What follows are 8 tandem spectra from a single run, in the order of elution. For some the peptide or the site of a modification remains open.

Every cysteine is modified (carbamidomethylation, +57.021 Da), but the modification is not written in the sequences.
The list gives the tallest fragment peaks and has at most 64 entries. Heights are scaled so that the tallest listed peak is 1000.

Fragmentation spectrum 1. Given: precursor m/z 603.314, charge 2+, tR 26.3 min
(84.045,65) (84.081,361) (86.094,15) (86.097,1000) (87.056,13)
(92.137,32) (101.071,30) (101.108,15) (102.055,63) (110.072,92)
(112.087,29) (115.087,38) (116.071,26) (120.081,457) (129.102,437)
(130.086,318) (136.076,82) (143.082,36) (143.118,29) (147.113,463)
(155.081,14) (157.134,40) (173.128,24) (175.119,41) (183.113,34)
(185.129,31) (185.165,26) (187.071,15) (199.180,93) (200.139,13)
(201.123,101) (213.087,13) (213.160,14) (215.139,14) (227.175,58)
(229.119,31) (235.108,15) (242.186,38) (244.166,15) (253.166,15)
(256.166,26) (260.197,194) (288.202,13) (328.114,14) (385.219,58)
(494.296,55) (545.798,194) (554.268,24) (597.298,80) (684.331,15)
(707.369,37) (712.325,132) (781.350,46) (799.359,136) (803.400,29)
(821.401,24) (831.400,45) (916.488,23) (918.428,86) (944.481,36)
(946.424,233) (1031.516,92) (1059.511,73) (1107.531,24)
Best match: DLRPDDSFLK (confidence 99%)
Chemical formula: C53H84N14O18
Share of listed intensity explained: 80%
Cleavages seen: 8 of 9
Marked peaks: y1+ (147.11) | y2+ (260.20) | y4+ (494.30) | y7+ (821.40) | y9++ (545.80) | b2+ (229.12) | b3+ (385.22) | b5+ (597.30) | b6+ (712.33) | b7+ (799.36) | b8+ (946.42) | b9+ (1059.51) | y1-H2O+ (129.10) | y1-NH3+ (130.09) | y2-H2O+ (242.19) | y7-H2O+ (803.40) | b7-H2O+ (781.35) | a2+ (201.12) | a6+ (684.33) | a8+ (918.43) | a9+ (1031.52) | internal PD (213.09) | internal SF (235.11) | internal PDD (328.11) | imm K-NH3 (84.08) | imm L/I (86.10) | imm K (101.11) | imm R-NH3 (112.09) | imm F (120.08)

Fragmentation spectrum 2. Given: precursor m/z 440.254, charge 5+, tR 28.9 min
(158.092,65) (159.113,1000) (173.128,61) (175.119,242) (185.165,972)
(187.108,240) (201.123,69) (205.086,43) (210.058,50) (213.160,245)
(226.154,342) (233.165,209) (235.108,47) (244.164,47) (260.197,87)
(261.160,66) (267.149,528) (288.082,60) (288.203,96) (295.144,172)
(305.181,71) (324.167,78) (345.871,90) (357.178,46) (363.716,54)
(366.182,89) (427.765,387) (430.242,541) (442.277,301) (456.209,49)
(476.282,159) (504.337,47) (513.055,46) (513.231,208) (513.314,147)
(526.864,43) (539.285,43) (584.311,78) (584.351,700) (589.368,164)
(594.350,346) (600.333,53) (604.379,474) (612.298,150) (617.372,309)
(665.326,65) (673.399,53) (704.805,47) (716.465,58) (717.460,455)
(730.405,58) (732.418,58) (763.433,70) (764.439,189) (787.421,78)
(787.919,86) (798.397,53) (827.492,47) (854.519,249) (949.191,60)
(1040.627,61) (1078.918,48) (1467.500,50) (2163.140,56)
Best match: unassigned

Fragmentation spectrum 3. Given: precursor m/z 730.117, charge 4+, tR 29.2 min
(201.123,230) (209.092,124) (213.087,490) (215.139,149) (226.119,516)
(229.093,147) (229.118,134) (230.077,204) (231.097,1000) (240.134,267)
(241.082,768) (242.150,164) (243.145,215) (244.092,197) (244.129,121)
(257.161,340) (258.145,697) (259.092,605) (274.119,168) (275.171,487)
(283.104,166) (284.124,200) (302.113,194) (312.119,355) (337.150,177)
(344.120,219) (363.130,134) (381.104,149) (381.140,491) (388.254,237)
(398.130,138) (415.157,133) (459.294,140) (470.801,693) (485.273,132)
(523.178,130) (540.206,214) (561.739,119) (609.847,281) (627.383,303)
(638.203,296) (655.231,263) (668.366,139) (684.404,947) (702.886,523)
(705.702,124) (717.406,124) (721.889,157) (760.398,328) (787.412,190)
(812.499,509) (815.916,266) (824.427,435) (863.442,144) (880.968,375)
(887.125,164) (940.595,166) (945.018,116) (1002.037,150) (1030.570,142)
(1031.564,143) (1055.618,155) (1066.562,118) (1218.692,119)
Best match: no reliable match

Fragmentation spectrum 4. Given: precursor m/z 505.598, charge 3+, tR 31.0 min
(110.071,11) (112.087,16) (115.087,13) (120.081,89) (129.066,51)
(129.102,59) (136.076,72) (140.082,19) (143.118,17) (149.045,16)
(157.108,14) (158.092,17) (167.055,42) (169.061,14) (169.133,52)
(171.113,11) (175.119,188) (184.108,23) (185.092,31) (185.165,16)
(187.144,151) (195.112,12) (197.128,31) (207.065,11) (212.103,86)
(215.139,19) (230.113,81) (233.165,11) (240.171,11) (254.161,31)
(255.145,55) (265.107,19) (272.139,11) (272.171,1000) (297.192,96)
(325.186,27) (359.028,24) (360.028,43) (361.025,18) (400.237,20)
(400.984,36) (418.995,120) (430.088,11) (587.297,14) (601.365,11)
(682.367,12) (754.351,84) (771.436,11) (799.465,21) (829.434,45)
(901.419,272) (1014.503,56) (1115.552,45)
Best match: GATIFGYYVRDPR (confidence 65%)
Marked peaks: y1+ (175.12) | y2+ (272.17) | b2+ (129.07) | b3+ (230.11) | y1-H2O+ (157.11) | y1-NH3+ (158.09) | y2-H2O+ (254.16) | y2-NH3+ (255.15) | b3-H2O+ (212.10) | b4-H2O+ (325.19) | internal TI-CO (187.14) | internal TI-H2O (197.13) | internal TI (215.14) | imm R-NH3 (112.09) | imm F (120.08) | imm Y (136.08)

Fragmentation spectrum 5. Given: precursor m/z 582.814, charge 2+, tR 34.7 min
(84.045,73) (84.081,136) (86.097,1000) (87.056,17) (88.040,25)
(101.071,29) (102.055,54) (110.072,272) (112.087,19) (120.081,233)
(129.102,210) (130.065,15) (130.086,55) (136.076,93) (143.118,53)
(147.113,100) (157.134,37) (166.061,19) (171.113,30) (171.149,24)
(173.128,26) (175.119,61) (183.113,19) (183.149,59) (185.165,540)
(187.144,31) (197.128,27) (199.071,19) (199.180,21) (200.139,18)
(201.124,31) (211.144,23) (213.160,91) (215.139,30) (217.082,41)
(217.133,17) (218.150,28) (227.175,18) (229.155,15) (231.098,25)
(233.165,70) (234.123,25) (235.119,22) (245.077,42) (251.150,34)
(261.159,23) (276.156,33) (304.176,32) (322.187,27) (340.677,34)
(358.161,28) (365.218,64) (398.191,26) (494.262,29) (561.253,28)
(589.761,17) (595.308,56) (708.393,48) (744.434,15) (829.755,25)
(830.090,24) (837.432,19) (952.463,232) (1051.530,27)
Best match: VLDEILGDYK (confidence 75%)
Marked peaks: y1+ (147.11) | y5+ (595.31) | y6+ (708.39) | y7+ (837.43) | y8+ (952.46) | b2+ (213.16) | y1-H2O+ (129.10) | y1-NH3+ (130.09) | a2+ (185.17) | internal LG-CO (143.12) | internal LG (171.11) | internal IL-CO (199.18) | internal DE-CO (217.08) | internal IL (227.18) | internal DE (245.08) | internal LDE (358.16) | imm E-H2O (84.05) | imm K-NH3 (84.08) | imm L/I (86.10) | imm D (88.04) | imm E (102.06) | imm Y (136.08)

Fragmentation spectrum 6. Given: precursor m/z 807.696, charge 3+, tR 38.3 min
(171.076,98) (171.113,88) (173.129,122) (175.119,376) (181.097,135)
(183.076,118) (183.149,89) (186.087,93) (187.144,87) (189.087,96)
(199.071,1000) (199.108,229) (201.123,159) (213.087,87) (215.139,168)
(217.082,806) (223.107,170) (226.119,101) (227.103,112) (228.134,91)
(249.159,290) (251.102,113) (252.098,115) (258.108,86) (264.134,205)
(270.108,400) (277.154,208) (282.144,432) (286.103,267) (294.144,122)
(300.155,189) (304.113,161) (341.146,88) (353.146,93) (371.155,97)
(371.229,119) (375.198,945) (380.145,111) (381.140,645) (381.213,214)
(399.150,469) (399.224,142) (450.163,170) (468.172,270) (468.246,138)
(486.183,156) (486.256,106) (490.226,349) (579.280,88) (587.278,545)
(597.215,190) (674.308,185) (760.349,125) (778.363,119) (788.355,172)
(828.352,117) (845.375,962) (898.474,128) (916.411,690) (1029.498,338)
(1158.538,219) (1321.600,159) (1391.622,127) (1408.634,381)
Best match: no confident match

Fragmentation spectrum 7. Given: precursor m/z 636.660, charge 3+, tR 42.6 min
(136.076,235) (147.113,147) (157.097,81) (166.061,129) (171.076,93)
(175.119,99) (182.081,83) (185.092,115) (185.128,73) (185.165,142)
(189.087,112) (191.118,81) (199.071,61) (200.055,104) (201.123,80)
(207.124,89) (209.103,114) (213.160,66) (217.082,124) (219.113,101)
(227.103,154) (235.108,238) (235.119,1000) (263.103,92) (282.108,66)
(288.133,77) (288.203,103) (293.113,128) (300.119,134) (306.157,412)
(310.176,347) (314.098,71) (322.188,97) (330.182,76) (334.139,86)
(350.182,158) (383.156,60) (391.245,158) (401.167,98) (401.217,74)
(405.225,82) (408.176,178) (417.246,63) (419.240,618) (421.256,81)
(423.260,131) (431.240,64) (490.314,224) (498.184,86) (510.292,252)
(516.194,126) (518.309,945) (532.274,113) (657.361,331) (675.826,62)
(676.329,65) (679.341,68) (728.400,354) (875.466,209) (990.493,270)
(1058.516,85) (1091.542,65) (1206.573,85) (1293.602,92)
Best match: no reliable match

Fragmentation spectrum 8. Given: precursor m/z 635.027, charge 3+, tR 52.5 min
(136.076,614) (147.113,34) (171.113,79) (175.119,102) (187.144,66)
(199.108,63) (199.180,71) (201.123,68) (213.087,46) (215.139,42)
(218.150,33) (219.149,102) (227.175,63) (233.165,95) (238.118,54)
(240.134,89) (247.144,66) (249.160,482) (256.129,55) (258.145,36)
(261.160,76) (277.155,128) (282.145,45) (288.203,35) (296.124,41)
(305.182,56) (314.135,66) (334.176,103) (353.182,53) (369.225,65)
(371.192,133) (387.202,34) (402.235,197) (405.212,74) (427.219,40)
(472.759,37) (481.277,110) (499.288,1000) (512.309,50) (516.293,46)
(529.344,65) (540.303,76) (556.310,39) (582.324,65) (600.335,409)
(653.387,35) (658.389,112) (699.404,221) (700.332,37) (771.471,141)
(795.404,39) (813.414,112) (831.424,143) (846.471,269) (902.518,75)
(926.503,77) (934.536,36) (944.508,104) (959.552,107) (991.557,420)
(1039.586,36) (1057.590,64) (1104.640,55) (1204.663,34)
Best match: EKFPDTLLLFVTPPSAK (confidence 99%)
Chemical formula: C91H143N19O25
Share of listed intensity explained: 63%
Cleavages seen: 12 of 16
Marked peaks: y1+ (147.11) | y2+ (218.15) | y3+ (305.18) | y4+ (402.24) | y5+ (499.29) | y6+ (600.34) | y7+ (699.40) | y8+ (846.47) | y9+ (959.55) | b2+ (258.15) | b3+ (405.21) | b7+ (831.42) | b8+ (944.51) | b8++ (472.76) | b9+ (1057.59) | b10+ (1204.66) | y2-NH3+ (201.12) | y5-H2O+ (481.28) | y6-H2O+ (582.32) | b2-H2O+ (240.13) | b3-H2O+ (387.20) | b6-H2O+ (700.33) | b7-H2O+ (813.41) | b8-H2O+ (926.50) | b9-H2O+ (1039.59) | internal TP-CO (171.11) | internal TL-CO (187.14) | internal TP (199.11) | internal LL-CO (199.18) | internal PD (213.09) | internal TL (215.14) | internal FV-CO (219.15) | internal LL (227.18) | internal LF-CO (233.17) | internal PSA-H2O (238.12) | internal FV (247.14) | internal PSA (256.13) | internal LF (261.16) | internal PPS (282.15) | internal PDT-H2O (296.12) | internal PDT (314.14) | internal PPSA (353.18) | internal PDTL (427.22) | internal PDTLL (540.30) | internal PDTLLL (653.39)
Apparently also in the isolation window: YLGYLEQLLR/2 at m/z 634.36, with y1+ (175.12) | b2+ (277.16) | y2+ (288.20) | b3+ (334.18) | y4+ (529.34) | y5+ (658.39) | y6+ (771.47) | y7+ (934.54) | y8+ (991.56) | y9+ (1104.64)

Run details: Sampled organism(s): Roseburia intestinalis L1-82. The digestion used trypsin. MS/MS on Q Exactive, fragmentation by HCD.